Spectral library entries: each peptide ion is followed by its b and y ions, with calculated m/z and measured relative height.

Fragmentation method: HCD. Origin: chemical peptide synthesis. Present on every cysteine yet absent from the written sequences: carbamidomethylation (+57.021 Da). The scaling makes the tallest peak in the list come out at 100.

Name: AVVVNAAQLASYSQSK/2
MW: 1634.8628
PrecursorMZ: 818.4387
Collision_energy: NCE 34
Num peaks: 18
147.113 17 y1
171.113 79 b2
234.145 19 y2
270.181 100 b3
369.250 14 b4
449.235 34 y4
554.330 9 b6
612.299 24 y5
634.318 7 y12++
699.331 36 y6
770.368 54 y7
883.452 39 y8
1011.511 27 y9
1082.548 53 y10
1153.585 39 y11
1267.628 56 y12
1366.696 15 y13
1465.765 9 y14

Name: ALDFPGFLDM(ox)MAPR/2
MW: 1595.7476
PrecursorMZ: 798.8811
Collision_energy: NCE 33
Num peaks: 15
175.119 39 y1
185.128 52 b2
272.172 21 y2
300.155 100 b3
343.209 7 y3
447.224 18 b4
544.277 11 b5
575.773 29 y10++
621.285 13 y5
649.307 6 y11++
736.312 13 y6
849.396 18 y7
996.464 8 y8
1053.486 20 y9
1150.538 56 y10

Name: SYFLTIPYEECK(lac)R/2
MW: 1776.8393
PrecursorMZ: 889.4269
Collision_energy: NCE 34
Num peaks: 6
175.119 100 y1
251.103 65 b2
375.235 14 y2
398.171 58 b3
511.255 9 b4
612.303 13 b5

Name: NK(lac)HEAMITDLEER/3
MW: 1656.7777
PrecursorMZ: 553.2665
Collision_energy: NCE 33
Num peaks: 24
175.119 26 y1
273.648 3 y4++
291.138 2 b4++
304.162 25 y2
315.166 6 b2
326.656 14 b5++
381.685 2 y6++
392.176 3 b6++
433.204 24 y3
452.225 11 b3
499.242 3 b8++
546.288 51 y4
581.268 13 b4
652.305 63 b5
661.315 58 y5
672.317 3 y11++
762.363 100 y6
783.345 57 b6
875.447 19 y7
896.429 8 b7
997.477 2 b8
1006.487 4 y8
1077.525 2 y9
1112.504 2 b9

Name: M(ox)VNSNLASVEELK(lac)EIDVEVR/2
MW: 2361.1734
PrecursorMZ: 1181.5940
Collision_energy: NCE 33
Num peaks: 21
175.119 53 y1
247.111 50 b2
274.187 52 y2
361.154 30 b3
403.230 35 y3
448.186 10 b4
502.298 80 y4
562.229 13 b5
617.325 64 y5
675.313 33 b6
730.409 33 y6
859.452 67 y7
1059.568 69 y8
1172.652 41 y9
1301.695 59 y10
1430.737 84 y11
1529.806 38 y12
1616.838 100 y13
1687.875 87 y14
1800.959 19 y15
1915.002 10 y16

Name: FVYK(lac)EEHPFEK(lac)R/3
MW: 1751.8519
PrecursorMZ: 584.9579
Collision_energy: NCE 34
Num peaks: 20
175.119 32 y1
247.144 18 b2
326.177 2 y4++
374.703 9 y5++
375.235 23 y2
410.207 2 b3
443.233 8 y6++
503.237 3 b7++
504.278 9 y3
507.754 3 y7++
572.275 9 y8++
651.346 12 y4
672.333 33 y9++
748.399 100 y5
753.865 53 y10++
803.399 7 y11++
885.458 30 y6
1014.500 14 y7
1143.543 28 y8
1343.659 4 y9

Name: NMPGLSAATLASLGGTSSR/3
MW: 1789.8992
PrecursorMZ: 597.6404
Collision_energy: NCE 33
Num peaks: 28
175.119 28 y1
246.091 12 b2
254.130 1 y5++
262.151 3 y2
339.182 1 y7++
343.143 13 b3
349.183 3 y3
400.165 1 b4
450.231 5 y4
507.252 23 y5
513.249 1 b5
564.274 100 y6
600.281 1 b6
671.318 2 b7
677.358 15 y7
742.355 3 b8
764.390 39 y8
773.415 3 y17++
835.427 28 y9
843.403 6 b9
948.511 8 y10
956.487 2 b10
1027.524 2 b11
1049.559 9 y11
1114.556 1 b12
1120.596 7 y12
1191.633 4 y13
1278.665 5 y14

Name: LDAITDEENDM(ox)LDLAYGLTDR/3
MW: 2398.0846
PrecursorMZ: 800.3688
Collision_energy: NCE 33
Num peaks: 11
175.119 100 y1
229.118 63 b2
300.155 78 b3
391.194 27 y3
504.278 21 y4
561.299 35 y5
724.362 57 y6
795.400 52 y7
887.399 61 b8
908.484 22 y8
1023.511 44 y9